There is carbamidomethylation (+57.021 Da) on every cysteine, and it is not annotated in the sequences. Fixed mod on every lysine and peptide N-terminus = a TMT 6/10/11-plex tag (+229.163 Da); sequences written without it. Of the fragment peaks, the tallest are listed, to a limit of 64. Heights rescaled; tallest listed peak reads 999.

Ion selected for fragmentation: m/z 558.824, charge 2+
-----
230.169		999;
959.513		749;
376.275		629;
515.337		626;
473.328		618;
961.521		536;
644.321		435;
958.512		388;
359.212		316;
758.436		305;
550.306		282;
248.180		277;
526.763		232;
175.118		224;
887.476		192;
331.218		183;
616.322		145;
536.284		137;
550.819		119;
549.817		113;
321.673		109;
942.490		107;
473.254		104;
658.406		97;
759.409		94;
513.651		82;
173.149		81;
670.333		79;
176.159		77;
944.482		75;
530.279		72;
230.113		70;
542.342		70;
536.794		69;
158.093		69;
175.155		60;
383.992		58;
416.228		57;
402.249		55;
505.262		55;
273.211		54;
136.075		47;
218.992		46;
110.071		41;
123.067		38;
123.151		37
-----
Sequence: EGGGNPK (highly likely, 95%)
Modified residues: only the fixed ones
Elemental formula: C42[13C]8H83N11[15N]2O15
Theoretical neutral mass: 1115.6341 Da
Share of listed intensity explained: 46%
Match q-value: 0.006
Precursor neutral mass: 1115.633 Da
Fragment annotation:
| m/z | ion |
|---|---|
| 230.169 | intact tag |
| 376.275 | y1 |
| 473.328 | y2 |
| 644.321 | b5 |
| 359.212 | b1 |
| 758.436 | y6 |
| 550.306 | prec-NH3++ |
| 331.218 | a1 |
| 616.322 | a5 |
| 549.817 | prec-H2O++ |
| 473.254 | b3 |
| 530.279 | b4 |
| 416.228 | b2 |

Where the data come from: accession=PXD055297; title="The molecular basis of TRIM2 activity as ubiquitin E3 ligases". The study covers Homo sapiens and Mus musculus. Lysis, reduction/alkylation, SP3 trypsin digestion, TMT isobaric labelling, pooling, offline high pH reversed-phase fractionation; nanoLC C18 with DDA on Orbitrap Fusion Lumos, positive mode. The sample: method: TMT isobaric labelling, high pH reversed-phase fractionation, nanoLC-MS/MS DDA; fraction: fraction 7. Digest: trypsin. Fragmented by HCD.